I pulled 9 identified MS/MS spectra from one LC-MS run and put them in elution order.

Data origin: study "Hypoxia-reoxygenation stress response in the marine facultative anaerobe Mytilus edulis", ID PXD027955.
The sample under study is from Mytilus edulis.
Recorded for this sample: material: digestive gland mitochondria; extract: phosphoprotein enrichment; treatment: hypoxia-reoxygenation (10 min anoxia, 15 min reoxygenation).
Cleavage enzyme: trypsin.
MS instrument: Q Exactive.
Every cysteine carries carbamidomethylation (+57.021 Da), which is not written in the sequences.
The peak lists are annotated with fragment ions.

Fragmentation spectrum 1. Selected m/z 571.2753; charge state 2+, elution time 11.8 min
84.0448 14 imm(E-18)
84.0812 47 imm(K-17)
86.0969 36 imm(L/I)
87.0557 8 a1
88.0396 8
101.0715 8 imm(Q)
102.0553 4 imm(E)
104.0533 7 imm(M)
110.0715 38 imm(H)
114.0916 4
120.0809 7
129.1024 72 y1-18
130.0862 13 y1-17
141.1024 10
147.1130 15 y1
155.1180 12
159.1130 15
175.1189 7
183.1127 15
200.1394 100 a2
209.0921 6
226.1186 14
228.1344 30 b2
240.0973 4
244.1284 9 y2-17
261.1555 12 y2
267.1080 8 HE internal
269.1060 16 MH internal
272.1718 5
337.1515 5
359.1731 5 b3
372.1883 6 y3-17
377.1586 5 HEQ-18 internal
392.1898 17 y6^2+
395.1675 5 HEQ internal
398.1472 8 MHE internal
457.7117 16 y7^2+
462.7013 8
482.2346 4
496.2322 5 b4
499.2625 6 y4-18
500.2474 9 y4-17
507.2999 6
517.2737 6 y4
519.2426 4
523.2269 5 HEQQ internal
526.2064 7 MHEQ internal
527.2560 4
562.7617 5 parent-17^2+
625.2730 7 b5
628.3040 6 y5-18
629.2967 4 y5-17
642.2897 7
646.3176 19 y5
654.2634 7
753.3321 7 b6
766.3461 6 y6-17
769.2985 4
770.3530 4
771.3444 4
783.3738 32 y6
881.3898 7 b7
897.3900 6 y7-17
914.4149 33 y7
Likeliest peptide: NIMHEQQNK
Match probability: 99%

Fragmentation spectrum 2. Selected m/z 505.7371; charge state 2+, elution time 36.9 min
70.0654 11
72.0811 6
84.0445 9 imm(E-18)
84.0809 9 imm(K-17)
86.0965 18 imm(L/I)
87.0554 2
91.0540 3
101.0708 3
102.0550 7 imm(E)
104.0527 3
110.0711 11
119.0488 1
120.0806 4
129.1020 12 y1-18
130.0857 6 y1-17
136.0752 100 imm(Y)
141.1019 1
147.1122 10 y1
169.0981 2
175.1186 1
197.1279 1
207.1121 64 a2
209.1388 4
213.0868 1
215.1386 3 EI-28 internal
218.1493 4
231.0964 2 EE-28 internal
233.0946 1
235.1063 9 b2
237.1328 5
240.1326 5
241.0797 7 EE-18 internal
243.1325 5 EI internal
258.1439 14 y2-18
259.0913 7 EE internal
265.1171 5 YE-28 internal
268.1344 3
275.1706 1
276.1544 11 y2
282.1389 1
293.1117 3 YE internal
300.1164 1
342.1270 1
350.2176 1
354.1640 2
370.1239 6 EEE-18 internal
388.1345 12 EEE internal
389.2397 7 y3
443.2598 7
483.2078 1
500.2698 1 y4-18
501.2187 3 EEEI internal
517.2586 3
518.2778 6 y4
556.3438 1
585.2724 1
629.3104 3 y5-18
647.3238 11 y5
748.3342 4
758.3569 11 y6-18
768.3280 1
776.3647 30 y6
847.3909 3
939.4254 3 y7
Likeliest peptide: AYEEEIEK
Match probability: 99%

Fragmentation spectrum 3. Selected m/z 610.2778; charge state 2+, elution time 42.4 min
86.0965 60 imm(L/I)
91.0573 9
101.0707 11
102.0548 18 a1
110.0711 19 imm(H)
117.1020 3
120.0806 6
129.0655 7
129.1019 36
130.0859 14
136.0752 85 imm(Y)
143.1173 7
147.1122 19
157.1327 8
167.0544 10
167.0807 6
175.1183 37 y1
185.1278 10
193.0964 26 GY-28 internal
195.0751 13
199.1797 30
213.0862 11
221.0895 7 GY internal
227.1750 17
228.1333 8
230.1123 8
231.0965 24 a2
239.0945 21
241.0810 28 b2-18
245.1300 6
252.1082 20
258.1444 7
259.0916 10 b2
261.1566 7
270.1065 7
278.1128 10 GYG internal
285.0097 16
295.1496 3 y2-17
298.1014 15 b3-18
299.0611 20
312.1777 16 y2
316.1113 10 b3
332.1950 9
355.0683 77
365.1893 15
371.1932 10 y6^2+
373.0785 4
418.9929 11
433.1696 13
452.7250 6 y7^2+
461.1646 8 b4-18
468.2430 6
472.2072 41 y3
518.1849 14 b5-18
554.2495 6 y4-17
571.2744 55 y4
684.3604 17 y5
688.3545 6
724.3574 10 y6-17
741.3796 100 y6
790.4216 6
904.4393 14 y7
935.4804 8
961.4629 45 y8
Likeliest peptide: EEGYGLVCHR
Match probability: 99%

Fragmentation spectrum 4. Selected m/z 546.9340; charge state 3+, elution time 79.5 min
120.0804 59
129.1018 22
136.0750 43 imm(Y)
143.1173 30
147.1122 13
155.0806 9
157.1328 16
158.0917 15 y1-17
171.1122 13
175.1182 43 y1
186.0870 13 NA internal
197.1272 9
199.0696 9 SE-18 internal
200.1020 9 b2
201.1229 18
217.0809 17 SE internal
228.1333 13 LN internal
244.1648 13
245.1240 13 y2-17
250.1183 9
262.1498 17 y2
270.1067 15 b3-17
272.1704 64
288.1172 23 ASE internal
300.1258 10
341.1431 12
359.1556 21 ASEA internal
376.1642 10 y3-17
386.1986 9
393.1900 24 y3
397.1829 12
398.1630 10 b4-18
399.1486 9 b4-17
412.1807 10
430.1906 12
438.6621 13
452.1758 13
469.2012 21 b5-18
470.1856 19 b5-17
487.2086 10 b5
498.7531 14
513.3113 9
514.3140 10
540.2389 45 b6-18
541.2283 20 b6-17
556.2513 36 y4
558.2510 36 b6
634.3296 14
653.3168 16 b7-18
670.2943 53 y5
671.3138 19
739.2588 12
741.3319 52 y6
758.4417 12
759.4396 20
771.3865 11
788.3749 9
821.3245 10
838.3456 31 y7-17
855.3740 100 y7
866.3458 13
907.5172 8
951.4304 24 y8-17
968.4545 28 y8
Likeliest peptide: QASEAAILNANYMSR
Match probability: 99%

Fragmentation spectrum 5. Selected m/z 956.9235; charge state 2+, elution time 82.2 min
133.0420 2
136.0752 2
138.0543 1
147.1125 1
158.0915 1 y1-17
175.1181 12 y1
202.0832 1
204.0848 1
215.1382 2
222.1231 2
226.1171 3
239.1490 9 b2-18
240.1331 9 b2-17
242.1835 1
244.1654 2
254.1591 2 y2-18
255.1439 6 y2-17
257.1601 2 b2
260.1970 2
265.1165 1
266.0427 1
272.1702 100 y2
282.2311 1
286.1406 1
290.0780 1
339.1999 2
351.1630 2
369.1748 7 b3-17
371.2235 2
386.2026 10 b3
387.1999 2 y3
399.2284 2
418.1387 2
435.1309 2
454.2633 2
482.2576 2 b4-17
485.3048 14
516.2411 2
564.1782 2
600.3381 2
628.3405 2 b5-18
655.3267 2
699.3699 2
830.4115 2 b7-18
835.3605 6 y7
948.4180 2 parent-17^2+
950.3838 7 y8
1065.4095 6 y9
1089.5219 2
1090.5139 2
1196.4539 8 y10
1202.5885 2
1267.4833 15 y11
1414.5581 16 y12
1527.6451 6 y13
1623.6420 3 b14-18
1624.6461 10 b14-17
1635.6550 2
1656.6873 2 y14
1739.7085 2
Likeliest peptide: QKEIFAMDDMSETDPR
Match probability: 99%

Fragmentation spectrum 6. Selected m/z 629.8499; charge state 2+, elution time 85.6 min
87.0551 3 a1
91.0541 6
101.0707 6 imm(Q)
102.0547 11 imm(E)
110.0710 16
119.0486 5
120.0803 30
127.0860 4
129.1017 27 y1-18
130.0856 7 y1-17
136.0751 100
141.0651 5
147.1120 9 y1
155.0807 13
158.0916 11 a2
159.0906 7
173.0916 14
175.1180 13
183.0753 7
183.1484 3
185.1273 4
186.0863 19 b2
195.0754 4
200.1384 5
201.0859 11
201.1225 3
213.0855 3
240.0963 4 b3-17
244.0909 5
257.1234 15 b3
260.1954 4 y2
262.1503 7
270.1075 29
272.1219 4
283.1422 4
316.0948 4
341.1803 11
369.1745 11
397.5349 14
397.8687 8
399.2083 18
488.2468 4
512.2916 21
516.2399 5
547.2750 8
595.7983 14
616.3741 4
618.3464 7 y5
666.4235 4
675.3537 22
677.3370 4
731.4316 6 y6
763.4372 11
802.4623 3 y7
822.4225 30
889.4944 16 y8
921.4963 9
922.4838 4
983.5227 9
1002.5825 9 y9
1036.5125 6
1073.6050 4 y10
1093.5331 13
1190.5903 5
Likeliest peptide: NAALSALTEQLK
Match probability: 99%

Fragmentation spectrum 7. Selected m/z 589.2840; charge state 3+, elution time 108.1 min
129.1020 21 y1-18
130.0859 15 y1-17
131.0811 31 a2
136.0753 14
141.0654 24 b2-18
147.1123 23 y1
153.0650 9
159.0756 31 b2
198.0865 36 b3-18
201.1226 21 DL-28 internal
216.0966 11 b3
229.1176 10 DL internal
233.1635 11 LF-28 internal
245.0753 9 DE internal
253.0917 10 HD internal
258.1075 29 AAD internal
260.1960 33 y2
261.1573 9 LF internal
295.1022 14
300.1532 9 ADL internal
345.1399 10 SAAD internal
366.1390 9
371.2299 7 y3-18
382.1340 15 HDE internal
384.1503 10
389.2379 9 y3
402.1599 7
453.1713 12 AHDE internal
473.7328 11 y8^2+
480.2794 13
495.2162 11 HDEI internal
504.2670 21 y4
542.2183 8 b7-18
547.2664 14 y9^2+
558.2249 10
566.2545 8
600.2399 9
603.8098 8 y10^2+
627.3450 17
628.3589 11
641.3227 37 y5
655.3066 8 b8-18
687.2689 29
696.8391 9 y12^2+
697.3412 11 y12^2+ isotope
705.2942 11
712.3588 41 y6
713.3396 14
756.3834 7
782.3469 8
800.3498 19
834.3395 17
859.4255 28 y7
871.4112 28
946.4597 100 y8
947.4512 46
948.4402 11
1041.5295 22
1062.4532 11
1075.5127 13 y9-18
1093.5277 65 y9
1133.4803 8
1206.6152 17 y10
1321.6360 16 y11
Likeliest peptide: GTGSAADLFSFAHDEIK
Match probability: 99%

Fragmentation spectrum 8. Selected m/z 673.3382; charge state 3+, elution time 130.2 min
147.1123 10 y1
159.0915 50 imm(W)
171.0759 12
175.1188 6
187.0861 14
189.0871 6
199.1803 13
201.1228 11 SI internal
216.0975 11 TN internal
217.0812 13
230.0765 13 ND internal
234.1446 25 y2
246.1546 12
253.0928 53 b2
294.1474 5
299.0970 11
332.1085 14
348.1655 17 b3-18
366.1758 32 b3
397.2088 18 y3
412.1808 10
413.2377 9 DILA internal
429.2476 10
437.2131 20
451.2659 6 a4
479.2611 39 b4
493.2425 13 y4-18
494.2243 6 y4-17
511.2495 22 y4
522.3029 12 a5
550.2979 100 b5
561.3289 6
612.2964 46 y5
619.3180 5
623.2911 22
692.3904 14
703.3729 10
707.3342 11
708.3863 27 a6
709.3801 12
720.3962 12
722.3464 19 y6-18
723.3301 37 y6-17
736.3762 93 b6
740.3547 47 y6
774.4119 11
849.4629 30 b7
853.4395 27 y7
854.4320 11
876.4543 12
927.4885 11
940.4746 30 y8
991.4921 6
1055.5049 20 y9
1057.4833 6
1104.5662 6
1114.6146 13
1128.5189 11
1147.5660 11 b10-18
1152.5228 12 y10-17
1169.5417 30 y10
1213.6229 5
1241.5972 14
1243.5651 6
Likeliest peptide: HDILAWLNDSIQTNYSK
Match probability: 99%

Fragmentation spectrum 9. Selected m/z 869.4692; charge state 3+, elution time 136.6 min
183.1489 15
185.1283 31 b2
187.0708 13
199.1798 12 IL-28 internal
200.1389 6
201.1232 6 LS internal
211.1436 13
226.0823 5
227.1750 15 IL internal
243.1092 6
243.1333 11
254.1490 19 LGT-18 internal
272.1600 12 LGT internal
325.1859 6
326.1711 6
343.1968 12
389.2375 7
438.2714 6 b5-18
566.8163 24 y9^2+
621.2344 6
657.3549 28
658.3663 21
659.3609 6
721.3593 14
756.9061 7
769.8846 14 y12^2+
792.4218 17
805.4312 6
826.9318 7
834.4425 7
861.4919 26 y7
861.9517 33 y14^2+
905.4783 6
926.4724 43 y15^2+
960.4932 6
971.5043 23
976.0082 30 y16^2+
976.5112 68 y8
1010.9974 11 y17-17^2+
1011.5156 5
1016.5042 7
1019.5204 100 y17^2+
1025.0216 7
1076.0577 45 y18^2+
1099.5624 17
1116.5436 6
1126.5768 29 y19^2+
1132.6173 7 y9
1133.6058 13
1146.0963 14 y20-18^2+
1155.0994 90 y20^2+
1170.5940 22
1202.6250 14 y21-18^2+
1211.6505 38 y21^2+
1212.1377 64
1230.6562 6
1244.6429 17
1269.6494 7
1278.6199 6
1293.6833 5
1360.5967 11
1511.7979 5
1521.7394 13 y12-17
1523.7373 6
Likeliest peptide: AILGTLSVEAIYQDRDQFAQLVR
Match probability: 99%